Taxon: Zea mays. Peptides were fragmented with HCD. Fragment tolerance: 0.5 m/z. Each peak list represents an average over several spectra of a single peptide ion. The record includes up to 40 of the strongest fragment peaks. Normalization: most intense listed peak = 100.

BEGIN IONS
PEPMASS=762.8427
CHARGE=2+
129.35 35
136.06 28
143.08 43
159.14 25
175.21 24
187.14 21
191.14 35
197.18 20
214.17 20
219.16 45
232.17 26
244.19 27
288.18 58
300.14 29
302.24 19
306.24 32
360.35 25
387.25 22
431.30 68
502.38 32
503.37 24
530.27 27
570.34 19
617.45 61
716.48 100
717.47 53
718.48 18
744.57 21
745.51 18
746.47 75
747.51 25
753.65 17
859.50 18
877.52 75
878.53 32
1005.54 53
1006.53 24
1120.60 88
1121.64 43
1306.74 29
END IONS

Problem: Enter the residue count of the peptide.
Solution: Residue count: 14.

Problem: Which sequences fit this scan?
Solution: {"SMSVDQMESVAQGR": 0.99}

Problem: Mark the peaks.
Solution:
y1 175.21
a2 191.14
y2-H2O 214.17
b2 219.16
y2 232.17
b3-H2O 288.18
b3 306.24
y3 360.35
b4-H2O 387.25
y4 431.30
b5-H2O 502.38
y5 530.27
y6 617.45
y7 746.47
y7 M+1 747.51
y8-H2O 859.50
y8 877.52
y8 M+1 878.53
y9 1005.54
y9 M+1 1006.53
y10 1120.60
y10 M+1 1121.64
y12 1306.74